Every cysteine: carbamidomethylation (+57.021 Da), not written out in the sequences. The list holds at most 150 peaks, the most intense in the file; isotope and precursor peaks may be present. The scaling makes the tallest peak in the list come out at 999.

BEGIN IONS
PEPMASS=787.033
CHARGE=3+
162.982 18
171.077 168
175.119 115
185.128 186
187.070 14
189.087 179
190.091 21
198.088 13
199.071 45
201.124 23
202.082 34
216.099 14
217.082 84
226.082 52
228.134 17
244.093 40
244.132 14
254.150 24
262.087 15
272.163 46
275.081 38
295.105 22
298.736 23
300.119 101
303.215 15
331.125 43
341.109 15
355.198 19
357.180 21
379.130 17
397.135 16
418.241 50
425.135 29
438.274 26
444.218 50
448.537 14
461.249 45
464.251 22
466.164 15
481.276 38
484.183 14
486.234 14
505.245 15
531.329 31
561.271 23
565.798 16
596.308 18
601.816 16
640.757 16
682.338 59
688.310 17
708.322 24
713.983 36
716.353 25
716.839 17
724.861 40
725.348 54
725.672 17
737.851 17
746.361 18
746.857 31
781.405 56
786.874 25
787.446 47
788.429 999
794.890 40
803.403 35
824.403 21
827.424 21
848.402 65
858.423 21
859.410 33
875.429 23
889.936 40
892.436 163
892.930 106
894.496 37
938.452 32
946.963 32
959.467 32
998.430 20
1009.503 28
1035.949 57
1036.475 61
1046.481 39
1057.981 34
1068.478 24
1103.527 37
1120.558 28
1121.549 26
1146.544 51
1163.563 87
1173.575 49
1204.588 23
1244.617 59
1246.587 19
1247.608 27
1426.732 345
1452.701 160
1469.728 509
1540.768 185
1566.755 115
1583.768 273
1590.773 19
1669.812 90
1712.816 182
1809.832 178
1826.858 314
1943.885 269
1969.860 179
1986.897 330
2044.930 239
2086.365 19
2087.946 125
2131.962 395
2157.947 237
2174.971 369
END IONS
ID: ALSTCNENPQAASRPWDK(carb)DR
Certainty: tentative
What each peak is:
int(ST-H2O)	171.077
y(1)	175.119
b(2)	185.128
int(ST)	189.087
int(ST) M+1	190.091
int(LS)	201.124
int(NE-CO)	216.099
int(NE-H2O)	226.082
int(NE)	244.093
b(3)-H2O	254.150
int(TC)	262.087
b(3)	272.163
int(CN)	275.081
b(4)-H2O	355.198
y(3)-NH3	444.218
y(3)	461.249
y(14)-NH3++	848.402
y(6)	859.410
y(17)-NH3++	1035.949
y(9)	1173.575
y(10)	1244.617
y(12)-NH3	1452.701
y(12)	1469.728
y(13)-NH3	1566.755
y(13)	1583.768
y(14)	1712.816
y(15)-NH3	1809.832
y(15)	1826.858
y(16)-NH3	1969.860
y(16)	1986.897
y(17)	2087.946
y(18)-NH3	2157.947
y(18)	2174.971

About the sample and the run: The sample was prepared from Enterobacter cloacae. Experimental condition: strain: ATCC 23355; material: cell lysate; extract: streptavidin enrichment of click-labelled proteins. The peptides come from proteins digested with trypsin. Mass spectrometer: Q Exactive Plus. Multiply charged fragments may be listed at their singly charged m/z, since the data were charge-deconvoluted.